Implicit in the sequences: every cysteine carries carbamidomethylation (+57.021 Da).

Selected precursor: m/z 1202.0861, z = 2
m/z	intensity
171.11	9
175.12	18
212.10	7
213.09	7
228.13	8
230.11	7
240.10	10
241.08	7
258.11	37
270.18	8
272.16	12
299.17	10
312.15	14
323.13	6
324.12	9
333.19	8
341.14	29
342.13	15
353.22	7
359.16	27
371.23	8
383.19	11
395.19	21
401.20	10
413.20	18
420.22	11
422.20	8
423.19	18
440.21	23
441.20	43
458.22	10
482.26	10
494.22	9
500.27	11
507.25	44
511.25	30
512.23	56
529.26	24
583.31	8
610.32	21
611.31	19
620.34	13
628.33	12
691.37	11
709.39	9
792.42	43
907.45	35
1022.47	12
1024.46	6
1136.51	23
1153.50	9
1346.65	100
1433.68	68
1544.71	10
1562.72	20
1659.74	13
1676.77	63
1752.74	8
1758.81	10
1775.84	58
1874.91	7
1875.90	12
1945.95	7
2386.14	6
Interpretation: QETVAVVNESPINDDTAISSSAR (99%)
Modifications: none
Monoisotopic mass: 2402.1561 Da
Error: +0.6 ppm
Bond coverage: 19 of 22
Ion assignments: int(VA) (171.11), y1 (175.12), int(IN) (228.13), a2 (230.11), b2-H2O (240.10), b2-NH3 (241.08), b2 (258.11), int(VAV) (270.18), int(TVA) (272.16), y3 (333.19), b3-H2O (341.14), b3-NH3 (342.13), b3 (359.16), int(TVAV) (371.23), int(ETVA) (401.20), y4 (420.22), b4-H2O (440.21), b4-NH3 (441.20), b4 (458.22), y5 (507.25), b5-H2O (511.25), b5-NH3 (512.23), b5 (529.26), b6-H2O (610.32), y6 (620.34), b6 (628.33), y7 (691.37), b7-H2O (709.39), y8 (792.42), y9 (907.45), y10 (1022.47), y11 (1136.51), y13 (1346.65), y14 (1433.68), y15-H2O (1544.71), y15 (1562.72), y16-NH3 (1659.74), y16 (1676.77), y17-NH3 (1758.81), y17 (1775.84), y18 (1874.91), y19 (1945.95)

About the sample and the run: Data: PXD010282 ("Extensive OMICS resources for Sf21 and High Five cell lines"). Organisms in this study: Spodoptera frugiperda and Trichoplusia ni. Recorded for this sample: strain: Sf21; material: cells; extract: tryptic peptides, high pH reversed-phase prefractionated; method: MaxQuant Andromeda peak list, HCD FTMS. For digestion, trypsin was used. These are deconvoluted peaks, so an ion of higher charge, the precursor included, can appear at its 1+ m/z.